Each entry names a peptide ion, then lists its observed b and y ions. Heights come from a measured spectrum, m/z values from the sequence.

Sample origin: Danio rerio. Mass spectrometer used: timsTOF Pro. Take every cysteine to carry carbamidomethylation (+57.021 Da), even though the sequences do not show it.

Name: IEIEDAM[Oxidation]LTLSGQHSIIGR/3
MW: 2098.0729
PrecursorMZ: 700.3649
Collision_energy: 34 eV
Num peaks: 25
243.134 360 b(2)
356.218 394 b(3)
434.243 394 y(8)++
458.309 251 y(4)
485.261 265 b(4)
534.301 251 y(10)++
545.341 482 y(5)
584.825 367 y(11)++
641.367 68 y(12)++
671.325 88 b(6)
682.399 482 y(6)
714.885 190 y(13)++
750.404 380 y(14)++
807.917 999 y(15)++
810.458 285 y(7)
821.393 184 b(15)++
867.480 415 y(8)
872.438 156 y(16)++
928.980 156 y(17)++
931.444 190 b(8)
954.512 415 y(9)
993.502 380 y(18)++
1067.596 320 y(10)
1168.643 61 y(11)
1281.727 285 y(12)

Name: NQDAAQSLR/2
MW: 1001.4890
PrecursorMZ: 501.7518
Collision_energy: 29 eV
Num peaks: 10
288.203 985 y(2)
358.136 472 b(3)
375.235 999 y(3)
429.173 347 b(4)
500.210 763 b(5)
503.294 874 y(4)
574.331 513 y(5)
645.368 444 y(6)
760.395 527 y(7)
888.453 194 y(8)

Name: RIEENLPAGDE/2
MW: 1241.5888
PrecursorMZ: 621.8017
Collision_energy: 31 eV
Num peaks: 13
263.087 78 y(2)
320.109 141 y(3)
391.146 110 y(4)
399.235 94 b(3)
488.199 440 y(5)
528.278 85 b(4)
601.283 107 y(6)
642.321 240 b(5)
755.405 999 b(6)
852.457 46 b(7)
923.495 103 b(8)
980.516 18 b(9)
1095.543 57 b(10)

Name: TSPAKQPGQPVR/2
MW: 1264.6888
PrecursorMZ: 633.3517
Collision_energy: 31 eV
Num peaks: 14
286.140 252 b(3)
357.177 231 b(4)
371.240 134 y(3)
485.272 189 b(5)
499.299 92 y(4)
556.320 105 y(5)
613.330 281 b(6)
653.373 999 y(6)
710.383 46 b(7)
767.405 80 b(8)
781.432 546 y(7)
909.526 298 y(8)
980.564 218 y(9)
1077.616 76 y(10)

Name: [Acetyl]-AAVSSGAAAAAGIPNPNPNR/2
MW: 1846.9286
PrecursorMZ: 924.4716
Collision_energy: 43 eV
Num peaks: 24
284.160 779 b(3)
289.162 54 y(2)
371.193 565 b(4)
386.215 399 y(3)
458.225 208 b(5)
500.258 166 y(4)
515.246 315 b(6)
586.283 999 b(7)
597.310 559 y(5)
657.320 773 b(8)
711.353 65 y(6)
728.357 375 b(9)
799.394 268 b(10)
808.406 934 y(7)
870.432 214 b(11)
921.490 137 y(8)
927.453 285 b(12)
978.512 399 y(9)
1040.537 137 b(13)
1049.549 161 y(10)
1120.586 125 y(11)
1191.623 244 y(12)
1262.660 65 y(13)
1333.697 59 y(14)

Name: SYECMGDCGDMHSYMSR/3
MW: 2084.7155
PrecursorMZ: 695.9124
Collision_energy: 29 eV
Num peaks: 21
251.103 999 b(2)
262.151 223 y(2)
380.145 455 b(3)
390.677 651 y(6)++
393.191 526 y(3)
456.197 473 y(7)++
513.710 455 y(8)++
540.176 285 b(4)
542.221 401 y(9)++
556.255 116 y(4)
622.236 571 y(10)++
643.287 89 y(5)
671.216 294 b(5)
679.750 616 y(11)++
708.260 384 y(12)++
728.238 187 b(6)
773.781 277 y(13)++
780.346 178 y(6)
843.265 223 b(7)
853.796 731 y(14)++
918.317 348 y(15)++

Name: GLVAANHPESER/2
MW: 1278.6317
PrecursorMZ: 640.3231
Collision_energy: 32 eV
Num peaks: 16
270.181 172 b(3)
304.162 56 y(2)
341.218 215 b(4)
391.194 126 y(3)
412.255 57 b(5)
520.236 32 y(4)
526.298 39 b(6)
617.289 999 y(5)
663.357 110 b(7)
754.348 62 y(6)
868.391 79 y(7)
889.453 42 b(9)
939.428 140 y(8)
1010.465 69 y(9)
1105.527 53 b(11)
1109.533 64 y(10)

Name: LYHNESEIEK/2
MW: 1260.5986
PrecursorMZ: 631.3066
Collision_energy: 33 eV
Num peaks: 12
277.155 520 b(2)
389.239 506 y(3)
414.214 520 b(3)
518.282 575 y(4)
605.314 465 y(5)
734.357 137 y(6)
744.331 123 b(6)
848.400 917 y(7)
873.374 575 b(7)
985.458 643 y(8)
986.458 999 b(8)
1115.500 123 b(9)

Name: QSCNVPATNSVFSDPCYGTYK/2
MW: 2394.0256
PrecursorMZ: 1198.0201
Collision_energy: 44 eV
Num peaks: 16
310.176 377 y(2)
376.129 491 b(3)
411.224 475 y(3)
468.245 753 y(4)
490.171 720 b(4)
589.240 999 b(5)
631.309 688 y(5)
757.330 180 b(7)
791.339 442 y(6)
888.392 147 y(7)
1003.419 508 y(8)
1090.451 524 y(9)
1158.521 426 b(11)
1237.519 147 y(10)
1392.621 410 b(13)
1423.620 540 y(12)